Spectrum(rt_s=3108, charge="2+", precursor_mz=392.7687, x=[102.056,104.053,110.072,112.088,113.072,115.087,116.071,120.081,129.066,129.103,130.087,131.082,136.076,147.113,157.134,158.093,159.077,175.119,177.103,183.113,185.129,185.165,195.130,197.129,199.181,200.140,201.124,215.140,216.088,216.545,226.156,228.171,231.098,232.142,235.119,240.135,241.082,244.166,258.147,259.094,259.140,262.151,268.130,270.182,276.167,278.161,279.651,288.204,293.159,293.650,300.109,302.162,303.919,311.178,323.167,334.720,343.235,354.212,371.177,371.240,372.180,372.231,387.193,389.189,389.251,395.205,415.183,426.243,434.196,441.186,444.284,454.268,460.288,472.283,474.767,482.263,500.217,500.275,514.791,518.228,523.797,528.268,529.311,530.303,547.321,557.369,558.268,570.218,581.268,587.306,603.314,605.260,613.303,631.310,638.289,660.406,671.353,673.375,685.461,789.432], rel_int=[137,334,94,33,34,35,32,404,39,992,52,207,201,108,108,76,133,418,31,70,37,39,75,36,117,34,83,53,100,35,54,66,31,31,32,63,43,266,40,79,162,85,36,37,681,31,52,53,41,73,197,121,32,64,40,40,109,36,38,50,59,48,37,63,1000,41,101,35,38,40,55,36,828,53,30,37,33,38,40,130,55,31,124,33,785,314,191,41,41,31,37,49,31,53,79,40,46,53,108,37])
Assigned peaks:
ion	m/z
y(1)-H2O	129.10
y(5)	557.37
y(2)	244.17
y(6)(2+)	343.24
y(1)	147.11
y(6)	685.46
b(2)	228.17
y(4)	444.28
y(2)-H2O	226.16
y(1)-NH3	130.09
y(6)-NH3(2+)	334.72
y(5)-H2O(2+)	270.18
Hits: {"VKLSLPK": 0.90}
Precursor mass error: +1.3 ppm
Share of listed intensity explained: 19%
Bond coverage: 5 of 6
From protein: Serpin B5 (Serpinb5, P70124)
Position in protein: 269-275
Species: Mus musculus

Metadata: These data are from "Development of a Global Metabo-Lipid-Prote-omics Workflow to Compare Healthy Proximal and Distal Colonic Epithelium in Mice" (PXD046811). The biological material was derived from Mus musculus. Conditions of this sample: genotype: wild type; health: healthy. Enzyme used for proteolysis: trypsin. Acquisition details: instrument Q Exactive HF-X, fragmentation HCD.